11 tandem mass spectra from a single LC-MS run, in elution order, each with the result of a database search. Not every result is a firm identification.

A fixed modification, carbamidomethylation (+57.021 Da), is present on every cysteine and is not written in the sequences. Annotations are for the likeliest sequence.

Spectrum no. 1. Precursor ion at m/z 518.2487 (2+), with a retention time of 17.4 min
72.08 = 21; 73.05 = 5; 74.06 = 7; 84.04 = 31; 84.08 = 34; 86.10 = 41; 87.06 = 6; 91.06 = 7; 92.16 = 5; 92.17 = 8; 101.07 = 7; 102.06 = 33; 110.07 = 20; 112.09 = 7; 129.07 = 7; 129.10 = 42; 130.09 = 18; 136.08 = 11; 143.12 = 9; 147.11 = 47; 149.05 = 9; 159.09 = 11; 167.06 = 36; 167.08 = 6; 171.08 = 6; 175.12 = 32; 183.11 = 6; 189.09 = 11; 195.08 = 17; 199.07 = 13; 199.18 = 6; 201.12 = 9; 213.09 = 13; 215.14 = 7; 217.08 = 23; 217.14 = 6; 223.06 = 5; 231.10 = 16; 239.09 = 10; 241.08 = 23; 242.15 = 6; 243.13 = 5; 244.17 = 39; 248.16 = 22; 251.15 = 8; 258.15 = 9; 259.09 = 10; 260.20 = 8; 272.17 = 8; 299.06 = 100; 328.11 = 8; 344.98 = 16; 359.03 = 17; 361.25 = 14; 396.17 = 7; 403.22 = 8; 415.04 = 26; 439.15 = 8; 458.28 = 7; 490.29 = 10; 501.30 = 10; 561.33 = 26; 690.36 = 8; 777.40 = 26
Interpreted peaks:
147.11,y1
248.16,y2
361.25,y3
490.29,y4
561.33,y5
690.36,y6
777.40,y7
259.09,b2
129.10,y1-H2O
130.09,y1-NH3
241.08,b2-H2O
328.11,b3-H2O
102.06,a1
231.10,a2
74.06,immonium T
84.04,immonium E-H2O
84.08,immonium K-NH3
86.10,immonium L/I
Putative peptide: EESEAELTK (prob. 0.99)

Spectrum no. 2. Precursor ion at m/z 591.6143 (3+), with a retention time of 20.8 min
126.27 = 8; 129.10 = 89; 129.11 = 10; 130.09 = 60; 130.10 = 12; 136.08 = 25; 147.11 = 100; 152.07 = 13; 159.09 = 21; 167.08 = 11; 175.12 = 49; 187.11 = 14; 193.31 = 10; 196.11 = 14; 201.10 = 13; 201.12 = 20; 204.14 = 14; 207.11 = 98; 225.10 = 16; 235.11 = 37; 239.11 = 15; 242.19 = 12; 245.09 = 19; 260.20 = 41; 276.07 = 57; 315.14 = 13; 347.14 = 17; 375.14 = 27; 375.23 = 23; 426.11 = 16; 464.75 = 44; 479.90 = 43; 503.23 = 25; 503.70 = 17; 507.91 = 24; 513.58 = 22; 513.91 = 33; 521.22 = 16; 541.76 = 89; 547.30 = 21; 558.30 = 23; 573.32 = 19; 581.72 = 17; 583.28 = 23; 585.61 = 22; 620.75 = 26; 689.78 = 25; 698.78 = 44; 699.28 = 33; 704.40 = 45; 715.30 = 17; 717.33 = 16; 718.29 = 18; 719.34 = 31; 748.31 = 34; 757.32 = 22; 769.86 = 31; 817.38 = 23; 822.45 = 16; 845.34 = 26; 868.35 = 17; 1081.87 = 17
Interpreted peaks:
147.11,y1
260.20,y2
704.40,y7
464.75,y9++
719.34,y13++
479.90,y13+++
769.86,y14++
513.58,y14+++
235.11,b2
845.34,b7
620.75,b11++
757.32,b14++
129.10,y1-H2O
130.09,y1-NH3
242.19,y2-H2O
698.78,b13-H2O++
699.28,b13-NH3++
748.31,b14-H2O++
207.11,a2
585.61,prec-H2O+++
513.91,y14+++ isotope
Putative peptide: SFTHEQDSHGNSSVIK (prob. 0.90)

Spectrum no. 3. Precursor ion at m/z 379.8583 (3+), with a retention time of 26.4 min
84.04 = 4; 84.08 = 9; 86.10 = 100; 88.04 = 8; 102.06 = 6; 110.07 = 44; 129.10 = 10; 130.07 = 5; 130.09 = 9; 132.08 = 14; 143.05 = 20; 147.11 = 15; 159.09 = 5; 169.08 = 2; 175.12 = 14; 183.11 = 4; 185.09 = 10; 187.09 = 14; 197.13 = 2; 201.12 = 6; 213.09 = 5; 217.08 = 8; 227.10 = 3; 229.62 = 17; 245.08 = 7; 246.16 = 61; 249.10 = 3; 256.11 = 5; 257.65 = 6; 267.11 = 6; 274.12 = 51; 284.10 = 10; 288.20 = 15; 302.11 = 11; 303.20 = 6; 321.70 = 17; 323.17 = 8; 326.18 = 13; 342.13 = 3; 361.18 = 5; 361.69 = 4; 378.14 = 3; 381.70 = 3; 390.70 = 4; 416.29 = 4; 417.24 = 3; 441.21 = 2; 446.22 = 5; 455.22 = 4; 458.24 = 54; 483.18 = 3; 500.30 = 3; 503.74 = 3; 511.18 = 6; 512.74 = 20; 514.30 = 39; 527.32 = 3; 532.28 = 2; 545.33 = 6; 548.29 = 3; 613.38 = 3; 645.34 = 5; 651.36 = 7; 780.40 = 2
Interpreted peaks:
175.12,y1
288.20,y2
417.24,y3
514.30,y4
257.65,y4++
651.36,y5
326.18,y5++
780.40,y6
390.70,y6++
455.22,y7++
512.74,y8++
381.70,y6-H2O++
446.22,y7-H2O++
503.74,y8-H2O++
201.12,a2
511.18,DEEH internal
84.04,immonium E-H2O
86.10,immonium L/I
88.04,immonium D
102.06,immonium E
110.07,immonium H
Putative peptide: LDEEHPELR (prob. 0.99)
Further peaks fit a co-eluting peptide: DPELGVK/2 at m/z 379.21, with y1 147.11, b2 213.09, y3 303.20, b3 342.13, y4 416.29, y5 545.33

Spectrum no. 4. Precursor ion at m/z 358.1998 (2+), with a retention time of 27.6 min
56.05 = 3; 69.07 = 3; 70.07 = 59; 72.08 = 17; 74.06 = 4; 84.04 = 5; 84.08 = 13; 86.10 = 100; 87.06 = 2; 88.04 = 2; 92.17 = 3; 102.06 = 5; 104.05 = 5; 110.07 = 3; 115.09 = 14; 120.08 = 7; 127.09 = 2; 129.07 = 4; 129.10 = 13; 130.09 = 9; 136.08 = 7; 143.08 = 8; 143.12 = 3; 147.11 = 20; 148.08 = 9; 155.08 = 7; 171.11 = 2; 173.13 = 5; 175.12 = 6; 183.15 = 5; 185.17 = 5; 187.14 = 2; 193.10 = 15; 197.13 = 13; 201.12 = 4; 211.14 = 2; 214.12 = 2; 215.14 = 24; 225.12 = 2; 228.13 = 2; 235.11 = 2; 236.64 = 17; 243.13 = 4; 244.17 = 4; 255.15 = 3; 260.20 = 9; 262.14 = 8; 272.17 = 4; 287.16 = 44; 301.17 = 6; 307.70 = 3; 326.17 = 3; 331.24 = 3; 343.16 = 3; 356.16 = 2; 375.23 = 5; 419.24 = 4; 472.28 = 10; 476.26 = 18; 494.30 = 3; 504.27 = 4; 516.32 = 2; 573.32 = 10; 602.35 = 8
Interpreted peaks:
175.12,y1
272.17,y2
419.24,y3
476.26,y4
573.32,y5
287.16,y5++
143.08,b2
255.15,y2-NH3
115.09,a2
70.07,immonium P
120.08,immonium F
Putative peptide: AAPGFPR (prob. 0.95)

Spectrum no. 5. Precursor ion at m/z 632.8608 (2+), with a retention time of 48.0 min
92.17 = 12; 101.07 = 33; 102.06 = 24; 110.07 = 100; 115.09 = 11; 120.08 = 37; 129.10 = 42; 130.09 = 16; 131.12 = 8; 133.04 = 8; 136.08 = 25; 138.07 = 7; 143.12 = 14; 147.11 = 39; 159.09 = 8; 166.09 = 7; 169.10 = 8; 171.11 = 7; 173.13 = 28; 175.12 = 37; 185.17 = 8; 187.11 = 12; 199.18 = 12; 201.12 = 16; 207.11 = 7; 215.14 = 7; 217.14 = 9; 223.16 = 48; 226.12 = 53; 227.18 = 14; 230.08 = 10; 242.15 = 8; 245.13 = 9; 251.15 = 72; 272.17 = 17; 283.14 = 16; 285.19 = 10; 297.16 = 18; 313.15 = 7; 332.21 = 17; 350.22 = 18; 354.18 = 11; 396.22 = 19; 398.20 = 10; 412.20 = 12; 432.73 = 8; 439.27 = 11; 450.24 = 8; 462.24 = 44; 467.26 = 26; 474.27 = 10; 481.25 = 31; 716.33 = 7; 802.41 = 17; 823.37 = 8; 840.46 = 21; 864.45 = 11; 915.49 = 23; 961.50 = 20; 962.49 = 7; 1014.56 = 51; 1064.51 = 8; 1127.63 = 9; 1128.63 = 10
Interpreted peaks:
175.12,y1
474.27,y4
802.41,y7
915.49,y8
1014.56,y9
251.15,b2
350.22,b3
396.22,b7++
332.21,b3-H2O
223.16,a2
101.07,immonium Q
102.06,immonium E
110.07,immonium H
Putative peptide: HLVIAQELADR (prob. 0.99)

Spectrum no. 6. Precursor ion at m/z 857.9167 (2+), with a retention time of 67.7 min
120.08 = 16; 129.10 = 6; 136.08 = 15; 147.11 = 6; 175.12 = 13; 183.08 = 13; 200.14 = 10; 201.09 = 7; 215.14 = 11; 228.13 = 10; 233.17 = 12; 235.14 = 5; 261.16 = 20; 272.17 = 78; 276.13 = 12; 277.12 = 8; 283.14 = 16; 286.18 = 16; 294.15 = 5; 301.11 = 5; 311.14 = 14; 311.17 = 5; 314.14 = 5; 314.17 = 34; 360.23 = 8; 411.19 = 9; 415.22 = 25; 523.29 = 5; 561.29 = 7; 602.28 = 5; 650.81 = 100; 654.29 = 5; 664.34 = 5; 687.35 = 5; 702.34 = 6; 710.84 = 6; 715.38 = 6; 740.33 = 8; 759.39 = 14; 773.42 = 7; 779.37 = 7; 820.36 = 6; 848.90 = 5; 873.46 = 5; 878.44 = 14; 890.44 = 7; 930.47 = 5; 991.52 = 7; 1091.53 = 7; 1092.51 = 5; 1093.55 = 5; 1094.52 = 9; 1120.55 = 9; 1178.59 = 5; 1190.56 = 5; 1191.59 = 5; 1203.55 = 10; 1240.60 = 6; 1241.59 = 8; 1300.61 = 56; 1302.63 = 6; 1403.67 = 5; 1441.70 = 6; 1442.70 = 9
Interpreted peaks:
147.11,y1
561.29,y5
759.39,y7
890.44,y8
1203.55,y11
602.28,y11++
1300.61,y12
650.81,y12++
201.09,b2
314.17,b3
415.22,b4
129.10,y1-H2O
183.08,b2-H2O
286.18,a3
848.90,prec-H2O++
314.14,PTD internal
411.19,PPTD internal
Putative peptide: (ac)-SALTPPTDMPTPTTDK (prob. 0.99)

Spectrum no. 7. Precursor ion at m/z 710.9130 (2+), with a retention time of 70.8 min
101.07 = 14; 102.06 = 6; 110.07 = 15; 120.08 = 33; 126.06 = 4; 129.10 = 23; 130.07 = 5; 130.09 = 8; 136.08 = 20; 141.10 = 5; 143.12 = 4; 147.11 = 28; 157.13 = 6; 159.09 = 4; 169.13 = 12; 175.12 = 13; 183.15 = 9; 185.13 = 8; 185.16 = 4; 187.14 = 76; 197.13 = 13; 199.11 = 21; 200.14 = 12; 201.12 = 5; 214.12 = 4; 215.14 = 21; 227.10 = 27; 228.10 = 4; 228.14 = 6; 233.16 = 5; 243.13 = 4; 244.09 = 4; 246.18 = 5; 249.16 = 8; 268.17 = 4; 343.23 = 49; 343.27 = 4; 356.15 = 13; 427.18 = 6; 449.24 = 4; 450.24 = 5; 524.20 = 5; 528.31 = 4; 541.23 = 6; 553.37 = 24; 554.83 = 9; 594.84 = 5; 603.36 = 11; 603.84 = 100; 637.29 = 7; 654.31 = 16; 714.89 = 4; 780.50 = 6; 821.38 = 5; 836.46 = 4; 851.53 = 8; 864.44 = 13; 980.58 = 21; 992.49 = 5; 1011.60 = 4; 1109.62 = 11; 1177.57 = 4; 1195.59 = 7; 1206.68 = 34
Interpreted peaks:
147.11,y1
246.18,y2
343.23,y3
553.37,y5
780.50,y7
851.53,y8
980.58,y9
1109.62,y10
1206.68,y11
603.84,y11++
215.14,b2
129.10,y1-H2O
130.09,y1-NH3
594.84,y11-H2O++
197.13,b2-H2O
187.14,a2
199.11,PE-CO internal
200.14,NI-CO internal
227.10,PE internal
228.14,NI internal
356.15,PEE internal
427.18,PEEA internal
541.23,PEEAN internal
654.31,PEEANI internal
102.06,immonium E
Putative peptide: TIPEEANIPIPVK (prob. 0.99)

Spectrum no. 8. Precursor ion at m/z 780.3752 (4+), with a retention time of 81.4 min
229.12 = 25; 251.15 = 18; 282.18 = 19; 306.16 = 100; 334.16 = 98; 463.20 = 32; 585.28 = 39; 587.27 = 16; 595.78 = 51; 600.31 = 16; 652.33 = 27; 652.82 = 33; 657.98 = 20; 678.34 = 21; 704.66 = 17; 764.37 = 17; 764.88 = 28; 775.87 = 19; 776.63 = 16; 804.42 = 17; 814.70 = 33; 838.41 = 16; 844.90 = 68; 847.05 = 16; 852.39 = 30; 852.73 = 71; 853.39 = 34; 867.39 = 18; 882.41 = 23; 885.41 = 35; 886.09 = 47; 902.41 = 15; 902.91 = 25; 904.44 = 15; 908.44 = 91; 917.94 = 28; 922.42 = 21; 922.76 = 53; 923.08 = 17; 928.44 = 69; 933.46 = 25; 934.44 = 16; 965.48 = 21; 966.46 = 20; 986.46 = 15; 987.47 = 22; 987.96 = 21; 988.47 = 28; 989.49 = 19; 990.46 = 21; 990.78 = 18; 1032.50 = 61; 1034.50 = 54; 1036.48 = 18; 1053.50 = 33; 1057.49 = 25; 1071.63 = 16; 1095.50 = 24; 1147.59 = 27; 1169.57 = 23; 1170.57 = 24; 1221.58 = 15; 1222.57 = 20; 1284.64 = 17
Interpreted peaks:
804.42,y7
933.46,y8
1034.50,y9
1147.59,y10
1284.64,y11
678.34,y12++
908.44,y16++
853.39,b7
1053.50,b9
595.78,b10++
652.33,b11++
882.41,b15++
917.94,b16++
986.46,b17++
657.98,b17+++
1036.48,b9-NH3
587.27,b10-NH3++
775.87,prec-H2O++++
652.82,b11++ isotope
Putative peptide: KM(ox)DEYVASLHLPTFDAHLTELTDEQAK (prob. 0.90)

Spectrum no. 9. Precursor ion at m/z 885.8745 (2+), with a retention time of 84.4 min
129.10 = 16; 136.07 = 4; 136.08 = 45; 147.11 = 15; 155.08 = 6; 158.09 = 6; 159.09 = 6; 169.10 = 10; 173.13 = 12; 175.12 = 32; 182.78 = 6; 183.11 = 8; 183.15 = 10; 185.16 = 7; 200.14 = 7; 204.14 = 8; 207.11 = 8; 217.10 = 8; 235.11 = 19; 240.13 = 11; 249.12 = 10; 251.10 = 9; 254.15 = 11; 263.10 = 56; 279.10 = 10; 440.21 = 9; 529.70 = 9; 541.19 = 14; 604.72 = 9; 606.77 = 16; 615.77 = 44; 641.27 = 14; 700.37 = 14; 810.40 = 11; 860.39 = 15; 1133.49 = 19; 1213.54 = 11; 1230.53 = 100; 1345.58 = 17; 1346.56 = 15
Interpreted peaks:
175.12,y1
860.39,y6
1133.49,y9
1230.53,y10
615.77,y10++
1345.58,y11
263.10,b2
541.19,b4
158.09,y1-NH3
606.77,y10-H2O++
235.11,a2
155.08,PG internal
251.10,DY-CO internal
279.10,DY internal
136.08,immonium Y
Putative peptide: FDYDPGTDEFFFDR (prob. 0.90)

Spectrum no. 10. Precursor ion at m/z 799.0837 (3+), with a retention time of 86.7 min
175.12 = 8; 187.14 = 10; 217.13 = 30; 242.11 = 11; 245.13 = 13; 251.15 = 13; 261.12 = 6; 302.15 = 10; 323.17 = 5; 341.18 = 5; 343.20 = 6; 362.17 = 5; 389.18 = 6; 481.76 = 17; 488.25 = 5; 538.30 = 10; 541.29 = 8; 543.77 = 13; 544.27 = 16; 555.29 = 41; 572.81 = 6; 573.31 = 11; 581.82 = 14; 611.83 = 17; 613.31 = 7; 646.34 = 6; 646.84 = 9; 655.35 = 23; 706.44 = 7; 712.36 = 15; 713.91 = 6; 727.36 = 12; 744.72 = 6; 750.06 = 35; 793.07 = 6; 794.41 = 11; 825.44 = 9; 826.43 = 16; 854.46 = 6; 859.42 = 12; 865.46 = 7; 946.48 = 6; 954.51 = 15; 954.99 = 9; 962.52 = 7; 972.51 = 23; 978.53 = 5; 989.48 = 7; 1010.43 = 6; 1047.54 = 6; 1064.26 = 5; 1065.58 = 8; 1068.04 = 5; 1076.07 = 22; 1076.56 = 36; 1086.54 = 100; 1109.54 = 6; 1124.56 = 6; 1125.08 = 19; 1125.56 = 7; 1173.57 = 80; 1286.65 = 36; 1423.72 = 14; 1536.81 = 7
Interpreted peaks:
175.12,y1
613.31,y4
727.36,y5
826.43,y6
989.48,y7
1086.54,y8
543.77,y8++
1173.57,y9
1286.65,y10
1423.72,y11
712.36,y11++
1536.81,y12
954.51,y16++
1047.54,y18++
1076.07,y19++
1124.56,y20++
750.06,y20+++
245.13,b2
302.15,b3
389.18,b4
488.25,b5
859.42,b9
972.51,b10
555.29,b11++
611.83,b12++
655.35,b13++
646.34,b13-H2O++
646.84,b13-NH3++
217.13,a2
793.07,prec-H2O+++
242.11,PGS internal
251.15,LH internal
261.12,PY internal
341.18,PGSV internal
544.27,y8++ isotope
Putative peptide: FPGSVNSAVLHLSPYVNYQFR (prob. 0.99)

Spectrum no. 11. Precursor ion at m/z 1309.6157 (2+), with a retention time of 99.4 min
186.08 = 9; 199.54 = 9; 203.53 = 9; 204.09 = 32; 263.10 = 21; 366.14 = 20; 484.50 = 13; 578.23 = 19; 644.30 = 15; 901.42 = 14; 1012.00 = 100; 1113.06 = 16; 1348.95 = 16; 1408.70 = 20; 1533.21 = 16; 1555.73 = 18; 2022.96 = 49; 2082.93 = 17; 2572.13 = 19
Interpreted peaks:
1555.73,y14
2022.96,y18
1012.00,y18++
263.10,b2
578.23,b5-H2O
Putative peptide: DFMTTPPCITTETISTTMENSLK (prob. 0.60)

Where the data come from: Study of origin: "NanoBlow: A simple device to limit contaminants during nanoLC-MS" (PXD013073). The sample was sourced from Mus musculus. Sample details: material: brain tryptic digest; dose: 100 ng peptide injected. Protease used: trypsin. Instrument: Q Exactive; fragmentation: HCD.